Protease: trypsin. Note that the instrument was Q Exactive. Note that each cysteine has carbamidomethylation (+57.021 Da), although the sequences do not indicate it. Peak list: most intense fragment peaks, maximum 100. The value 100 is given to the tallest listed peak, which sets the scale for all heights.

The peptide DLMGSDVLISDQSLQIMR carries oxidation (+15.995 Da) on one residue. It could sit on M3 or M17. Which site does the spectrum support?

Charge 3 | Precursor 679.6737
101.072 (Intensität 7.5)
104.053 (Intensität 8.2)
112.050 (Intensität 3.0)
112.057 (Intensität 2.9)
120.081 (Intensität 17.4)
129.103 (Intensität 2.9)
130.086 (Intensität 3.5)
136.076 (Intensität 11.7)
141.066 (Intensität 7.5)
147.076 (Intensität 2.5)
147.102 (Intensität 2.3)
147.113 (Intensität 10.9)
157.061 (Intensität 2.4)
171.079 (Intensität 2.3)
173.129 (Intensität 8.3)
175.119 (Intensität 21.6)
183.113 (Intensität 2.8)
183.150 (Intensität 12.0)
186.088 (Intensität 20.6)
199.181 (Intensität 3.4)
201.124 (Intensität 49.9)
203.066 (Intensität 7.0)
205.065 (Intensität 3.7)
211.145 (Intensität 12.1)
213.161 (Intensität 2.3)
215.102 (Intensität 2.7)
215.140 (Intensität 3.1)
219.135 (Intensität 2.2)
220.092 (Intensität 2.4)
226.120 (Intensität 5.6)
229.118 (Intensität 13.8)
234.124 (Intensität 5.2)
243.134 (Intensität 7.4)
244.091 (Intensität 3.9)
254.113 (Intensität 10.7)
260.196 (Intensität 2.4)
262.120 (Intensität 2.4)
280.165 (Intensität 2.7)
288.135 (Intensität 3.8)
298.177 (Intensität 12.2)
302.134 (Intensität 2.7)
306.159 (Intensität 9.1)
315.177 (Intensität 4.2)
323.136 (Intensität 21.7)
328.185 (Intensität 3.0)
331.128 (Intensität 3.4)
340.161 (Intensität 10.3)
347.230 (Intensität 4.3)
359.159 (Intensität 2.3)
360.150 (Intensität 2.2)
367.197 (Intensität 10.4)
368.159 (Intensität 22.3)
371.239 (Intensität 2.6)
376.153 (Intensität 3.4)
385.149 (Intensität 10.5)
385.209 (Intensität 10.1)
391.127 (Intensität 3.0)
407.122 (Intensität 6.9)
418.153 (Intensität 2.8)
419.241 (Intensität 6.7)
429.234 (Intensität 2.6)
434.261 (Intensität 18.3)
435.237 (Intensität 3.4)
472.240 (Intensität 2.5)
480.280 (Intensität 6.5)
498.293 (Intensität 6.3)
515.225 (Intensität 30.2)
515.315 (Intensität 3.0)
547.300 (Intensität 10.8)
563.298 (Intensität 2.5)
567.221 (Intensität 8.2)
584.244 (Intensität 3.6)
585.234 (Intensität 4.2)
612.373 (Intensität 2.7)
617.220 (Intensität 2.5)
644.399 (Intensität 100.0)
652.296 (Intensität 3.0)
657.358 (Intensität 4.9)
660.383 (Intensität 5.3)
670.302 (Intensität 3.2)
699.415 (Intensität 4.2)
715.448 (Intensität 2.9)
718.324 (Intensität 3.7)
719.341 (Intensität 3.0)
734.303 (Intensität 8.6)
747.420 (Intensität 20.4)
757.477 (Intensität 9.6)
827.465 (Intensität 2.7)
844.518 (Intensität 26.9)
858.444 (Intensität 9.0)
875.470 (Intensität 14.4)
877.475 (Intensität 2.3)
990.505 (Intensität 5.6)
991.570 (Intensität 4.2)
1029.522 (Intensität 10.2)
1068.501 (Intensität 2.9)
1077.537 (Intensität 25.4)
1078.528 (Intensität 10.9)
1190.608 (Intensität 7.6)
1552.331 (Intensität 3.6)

The fragment evidence, y6 at 747.420, y7 at 875.470 and y9 at 1077.537, agrees with M3 but not with M17. The position is M3, as in DLM(ox)GSDVLISDQSLQIMR.

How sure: 99%
What each peak is:
101.072,imm Q
104.053,imm M
175.119,y1
201.124,a2
229.118,b2
302.134,int SDV
306.159,y2
328.185,int DVL
376.153,b3
407.122,int M(ox)GSD
418.153,int SDQS
419.241,y3
429.234,y7-H2O++
547.300,y4
617.220,b6-H2O
660.383,y5
670.302,b7-CH4SO
734.303,b7
747.420,y6
858.444,y7-NH3
875.470,y7
990.505,y8
1077.537,y9
1190.608,y10